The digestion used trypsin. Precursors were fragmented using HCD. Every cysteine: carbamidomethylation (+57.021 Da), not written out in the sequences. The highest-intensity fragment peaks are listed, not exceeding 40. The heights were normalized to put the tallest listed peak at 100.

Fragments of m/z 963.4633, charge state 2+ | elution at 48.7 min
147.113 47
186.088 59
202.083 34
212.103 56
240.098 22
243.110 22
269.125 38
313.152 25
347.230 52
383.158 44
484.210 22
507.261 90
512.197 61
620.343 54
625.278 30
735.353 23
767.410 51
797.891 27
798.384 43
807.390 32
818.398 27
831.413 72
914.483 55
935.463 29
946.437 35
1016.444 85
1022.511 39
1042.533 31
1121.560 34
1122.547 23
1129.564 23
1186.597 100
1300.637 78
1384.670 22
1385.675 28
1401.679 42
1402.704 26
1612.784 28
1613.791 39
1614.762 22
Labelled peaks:
1186.60 y10
507.26 y4
1300.64 y11
186.09 b2
212.10 int(PN)
914.48 y7
620.34 y5
347.23 y3
767.41 y6
147.11 y1
798.38 y14-NH3++
1401.68 y12
1613.79 y14 isotope
269.13 int(GPN)
1042.53 y8
1385.68 y12-NH3 isotope
1612.78 y14
797.89 y14-H2O++
313.15 int(PNT)
1129.56 y9
243.11 int(NAG)
240.10 b3-NH3
1384.67 y12-NH3
Call: ANAGPNTNGSQFFLCTVK
Estimated confidence: 99%
Modified residues: only the fixed ones; Molecular formula: C83H128N24O27S; Calculated mass: 1924.9101 Da; Matched intensity: 62%; Cleavages seen: 13 of 17; Cleavage: one end was not made by the enzyme; Stretches of unproven order: A1-N2, A3-G4, P5-N6, T16-V17